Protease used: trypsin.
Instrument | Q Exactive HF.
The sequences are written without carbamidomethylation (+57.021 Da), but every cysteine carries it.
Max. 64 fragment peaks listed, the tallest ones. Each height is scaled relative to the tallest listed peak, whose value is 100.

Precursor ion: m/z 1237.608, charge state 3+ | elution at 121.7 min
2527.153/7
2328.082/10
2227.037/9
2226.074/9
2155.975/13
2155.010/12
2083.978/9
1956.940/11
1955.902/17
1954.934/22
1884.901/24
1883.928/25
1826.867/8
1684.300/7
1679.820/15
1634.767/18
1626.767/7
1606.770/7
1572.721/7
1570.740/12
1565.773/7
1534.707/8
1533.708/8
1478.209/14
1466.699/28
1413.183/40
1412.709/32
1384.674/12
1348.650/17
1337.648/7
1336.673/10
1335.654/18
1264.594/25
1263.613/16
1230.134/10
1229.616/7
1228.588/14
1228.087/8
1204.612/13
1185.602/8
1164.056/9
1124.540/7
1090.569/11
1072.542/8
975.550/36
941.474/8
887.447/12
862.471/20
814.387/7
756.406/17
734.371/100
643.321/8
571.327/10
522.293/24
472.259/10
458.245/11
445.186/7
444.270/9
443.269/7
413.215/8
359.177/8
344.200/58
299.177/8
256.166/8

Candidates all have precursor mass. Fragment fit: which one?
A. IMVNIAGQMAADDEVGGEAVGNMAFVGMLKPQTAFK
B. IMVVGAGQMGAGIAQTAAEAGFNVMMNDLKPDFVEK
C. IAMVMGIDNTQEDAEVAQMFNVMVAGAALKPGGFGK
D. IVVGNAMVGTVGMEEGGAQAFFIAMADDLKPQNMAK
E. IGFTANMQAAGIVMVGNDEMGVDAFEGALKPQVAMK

Answer: B

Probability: 0.99
Ions assigned: y4 522.293, y6 734.371, y7 862.471, y8 975.550, y9 1090.569, y10 1204.612, y11 1335.654, y12 1466.699, y13 1565.773, y14 1679.820, y15 1826.867, y16 1883.928, y17 1954.934, y18 2083.978, y19 2155.010, y20 2226.074, y21 2+ 1164.056, y22 2+ 1228.087, y23 2+ 1263.613, y25 2+ 1348.650, y27 2+ 1412.709, y28 2+ 1478.209, y30 2+ 1570.740, y32 2+ 1634.767, y33 2+ 1684.300, b3 344.200, b4 443.269, b6 571.327, b8 756.406, b9 887.447, b12 1072.542, b13 1185.602, b21 1884.901, y6-NH3 2+ 359.177, y29-NH3 2+ 1533.708, internal VVG 256.166, y22 2+ M+1 1228.588